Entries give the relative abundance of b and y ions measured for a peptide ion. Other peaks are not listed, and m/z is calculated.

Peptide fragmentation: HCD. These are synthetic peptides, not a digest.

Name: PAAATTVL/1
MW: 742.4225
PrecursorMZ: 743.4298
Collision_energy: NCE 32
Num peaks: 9
169.097 360 b2
231.170 70 y2
240.134 999 b3
311.171 899 b4
332.218 10 y3
412.219 360 b5
433.266 20 y4
513.267 240 b6
612.335 110 b7

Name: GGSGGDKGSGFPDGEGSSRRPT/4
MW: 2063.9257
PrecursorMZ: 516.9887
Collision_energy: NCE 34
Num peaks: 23
115.050 40 b2
120.066 10 y1
202.082 30 b3
217.118 20 y2
380.707 90 y7++
386.855 470 y11+++
473.739 599 y9++
531.252 450 y10++
545.601 30 y16+++
559.247 30 b7
579.779 999 y11++
602.950 20 y18+++
616.269 20 b8
621.958 90 y19+++
649.296 10 b21+++
650.968 70 y20+++
653.313 20 y12++
681.823 50 y13++
703.301 20 b9
725.339 30 y14++
753.850 100 y15++
760.322 90 b10
907.390 30 b11

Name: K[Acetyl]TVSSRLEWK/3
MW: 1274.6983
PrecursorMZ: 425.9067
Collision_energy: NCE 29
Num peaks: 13
147.113 420 y1
272.160 220 b2
333.192 579 y2
409.730 50 y6++
453.246 450 y7++
472.264 60 b8++
502.780 999 y8++
553.304 939 y9++
565.304 20 b9++
575.319 60 y4
818.452 90 y6
905.484 659 y7
943.521 110 b8